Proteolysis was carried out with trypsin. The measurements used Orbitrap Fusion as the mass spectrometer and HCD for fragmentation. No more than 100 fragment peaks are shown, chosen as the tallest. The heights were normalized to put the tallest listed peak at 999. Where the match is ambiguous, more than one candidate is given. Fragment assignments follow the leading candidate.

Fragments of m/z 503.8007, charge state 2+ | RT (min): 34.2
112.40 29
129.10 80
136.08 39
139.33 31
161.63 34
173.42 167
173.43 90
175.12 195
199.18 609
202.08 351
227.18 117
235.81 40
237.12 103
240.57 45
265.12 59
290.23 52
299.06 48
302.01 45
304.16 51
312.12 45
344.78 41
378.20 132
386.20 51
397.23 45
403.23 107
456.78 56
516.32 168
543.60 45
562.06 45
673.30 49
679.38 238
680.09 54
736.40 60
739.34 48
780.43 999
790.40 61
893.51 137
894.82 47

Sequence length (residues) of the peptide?
Number of residues: 8.

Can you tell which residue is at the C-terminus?
The residue is arginine (R).

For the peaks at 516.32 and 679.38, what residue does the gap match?
The interval measures 163.06 and matches tyrosine (Y), residue mass 163.06.

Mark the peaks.
136.08 immonium Y; 175.12 y1; 199.18 a2; 227.18 b2; 237.12 int TY-CO; 265.12 int TY; 304.16 y2; 378.20 int ITY; 386.20 y3-NH3; 403.23 y3; 516.32 y4; 679.38 y5; 780.43 y6; 893.51 y7

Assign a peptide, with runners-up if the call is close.
IITYLVER (prob. 99%)

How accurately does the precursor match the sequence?
From the calculated m/z, 503.8002, an error of +1.0 ppm follows.

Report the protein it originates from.
Titin isoform X1 (ttn.2, A0A1S3PNJ9, Salmo salar), residues 11384 to 11391.

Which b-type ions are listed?
b2.

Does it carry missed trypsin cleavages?
No.